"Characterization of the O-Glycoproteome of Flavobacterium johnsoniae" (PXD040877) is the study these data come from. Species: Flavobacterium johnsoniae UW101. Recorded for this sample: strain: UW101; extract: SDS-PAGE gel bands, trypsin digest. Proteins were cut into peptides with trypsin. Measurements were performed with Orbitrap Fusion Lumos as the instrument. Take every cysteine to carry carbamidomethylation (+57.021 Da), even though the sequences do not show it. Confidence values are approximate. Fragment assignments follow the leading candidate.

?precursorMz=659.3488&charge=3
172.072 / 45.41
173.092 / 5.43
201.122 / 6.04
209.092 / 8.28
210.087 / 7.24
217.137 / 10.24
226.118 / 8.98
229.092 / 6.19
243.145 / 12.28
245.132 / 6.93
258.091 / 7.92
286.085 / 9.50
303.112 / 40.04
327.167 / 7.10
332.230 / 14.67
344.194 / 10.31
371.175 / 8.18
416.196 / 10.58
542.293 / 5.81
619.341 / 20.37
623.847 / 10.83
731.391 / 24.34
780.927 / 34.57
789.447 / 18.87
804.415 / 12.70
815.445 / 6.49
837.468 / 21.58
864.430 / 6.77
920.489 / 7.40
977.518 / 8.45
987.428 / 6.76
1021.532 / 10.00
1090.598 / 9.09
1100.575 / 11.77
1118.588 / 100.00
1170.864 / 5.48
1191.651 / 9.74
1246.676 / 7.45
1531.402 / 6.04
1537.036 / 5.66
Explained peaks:
y3 +GKK	332.230
y6 +TAD	619.341
y8 +GI	789.447
y9 +M	920.489
y10 +T	1021.532
y11 +P	1118.588
y12 +K	1246.676
y12 2+	623.847
y14 2+ +TN	731.391
y15 2+ +V	780.927
y16 2+ +L	837.468
b2 +GN	172.072
b3 +M	303.112
b4 +L	416.196
y11-H2O	1100.575
b3-NH3	286.085
int TA	173.092
int VT	201.122
int ML-CO	217.137
int NK	243.145
int ML	245.132
int TNK	344.194
Candidate: GNMLVTNKPTMGITADGKK [high]
Modified residues: none; Formula: C83H146N24O27S2; Calculated mass: 1975.0231 Da; Cleavages seen: 11 of 18; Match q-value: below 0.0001